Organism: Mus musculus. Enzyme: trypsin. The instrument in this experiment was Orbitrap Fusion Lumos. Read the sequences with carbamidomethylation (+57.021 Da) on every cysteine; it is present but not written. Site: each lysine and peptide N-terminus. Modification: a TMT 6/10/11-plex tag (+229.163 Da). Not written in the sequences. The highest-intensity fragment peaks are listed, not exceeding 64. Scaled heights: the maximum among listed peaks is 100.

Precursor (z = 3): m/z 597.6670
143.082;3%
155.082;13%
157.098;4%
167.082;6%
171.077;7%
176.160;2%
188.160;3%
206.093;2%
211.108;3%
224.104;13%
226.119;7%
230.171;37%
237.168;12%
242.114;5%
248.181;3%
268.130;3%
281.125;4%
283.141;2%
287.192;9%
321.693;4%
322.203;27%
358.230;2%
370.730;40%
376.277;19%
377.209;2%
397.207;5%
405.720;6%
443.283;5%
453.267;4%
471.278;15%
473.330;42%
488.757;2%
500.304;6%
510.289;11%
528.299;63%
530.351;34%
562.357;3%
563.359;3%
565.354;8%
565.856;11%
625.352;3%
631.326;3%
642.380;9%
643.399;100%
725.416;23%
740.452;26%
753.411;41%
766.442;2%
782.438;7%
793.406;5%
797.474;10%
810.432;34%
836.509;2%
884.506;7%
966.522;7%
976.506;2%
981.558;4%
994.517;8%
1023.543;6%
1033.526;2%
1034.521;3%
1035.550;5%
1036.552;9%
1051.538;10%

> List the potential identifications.
GPSGPQGPSGPP[Oxidation]GPK (90%)

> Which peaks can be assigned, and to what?
143.082 -> int P[Oxidation]G-CO | 155.082 -> int GP | 171.077 -> int P[Oxidation]G | 211.108 -> int PP[Oxidation] | 224.104 -> int PSG-H2O | 226.119 -> int PQ | 230.171 -> cleaved tag | 237.168 -> y2++ | 242.114 -> int PSG | 268.130 -> int GPP[Oxidation] | 283.141 -> int GPQ | 287.192 -> b1+ | 322.203 -> y4++ | 370.730 -> y5++ | 376.277 -> y1+ | 443.283 -> a3+ | 453.267 -> b3-H2O+ | 471.278 -> b3+ | 473.330 -> y2+ | 500.304 -> a4+ | 510.289 -> b4-H2O+ | 528.299 -> b4+ | 530.351 -> y3+ | 625.352 -> b5+ | 643.399 -> y4+ | 725.416 -> a6+ | 740.452 -> y5+ | 753.411 -> b6+ | 782.438 -> a7+ | 793.406 -> b7-NH3+ | 797.474 -> y6+ | 810.432 -> b7+ | 884.506 -> y7+ | 966.522 -> a9+ | 976.506 -> b9-H2O+ | 981.558 -> y8+ | 994.517 -> b9+ | 1023.543 -> a10+ | 1033.526 -> b10-H2O+ | 1034.521 -> b10-NH3+ | 1051.538 -> b10+

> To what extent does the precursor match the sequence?
The calculated value is m/z 597.6649, and the resulting error is +3.5 ppm.

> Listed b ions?
b1, b3, b4, b5, b6, b7, b9 and b10.

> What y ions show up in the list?
y1, y2, y3, y4, y5, y6, y7 and y8.

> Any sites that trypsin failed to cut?
Missed cleavages: none.